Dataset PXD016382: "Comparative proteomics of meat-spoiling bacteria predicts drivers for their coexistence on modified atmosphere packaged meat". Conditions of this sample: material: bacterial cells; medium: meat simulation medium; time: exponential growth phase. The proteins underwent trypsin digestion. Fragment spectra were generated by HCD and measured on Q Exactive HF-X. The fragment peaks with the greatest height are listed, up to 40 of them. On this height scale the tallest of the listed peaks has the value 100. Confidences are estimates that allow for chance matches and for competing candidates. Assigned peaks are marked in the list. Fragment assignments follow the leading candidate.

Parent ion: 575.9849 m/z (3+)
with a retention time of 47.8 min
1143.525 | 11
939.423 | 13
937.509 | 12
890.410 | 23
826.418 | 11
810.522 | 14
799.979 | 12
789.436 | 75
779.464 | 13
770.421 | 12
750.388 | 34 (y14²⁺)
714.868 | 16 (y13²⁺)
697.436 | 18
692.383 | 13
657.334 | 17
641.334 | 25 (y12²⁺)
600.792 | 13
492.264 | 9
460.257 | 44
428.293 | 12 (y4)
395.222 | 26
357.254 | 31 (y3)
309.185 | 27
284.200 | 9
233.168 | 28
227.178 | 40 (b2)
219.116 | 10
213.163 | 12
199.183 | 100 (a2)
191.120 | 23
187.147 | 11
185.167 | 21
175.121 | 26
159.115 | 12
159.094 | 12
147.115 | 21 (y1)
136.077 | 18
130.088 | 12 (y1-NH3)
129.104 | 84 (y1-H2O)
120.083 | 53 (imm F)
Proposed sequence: LIAFSDDGQHTLAPIK [90%]
Mods: none | Molecular formula: C78H124N20O24 | Error: +13.4 ppm | Intensity explained: 44% | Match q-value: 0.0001 | Protein match: Cof-type HAD-IIB family hydrolase (RAK27_02875, A0AAW9JQ36) | Location: 171-186 | Organism: Carnobacterium maltaromaticum | Observed mass: 1724.933 Da | Residues the ladder does not order: S5-L12, P14-I15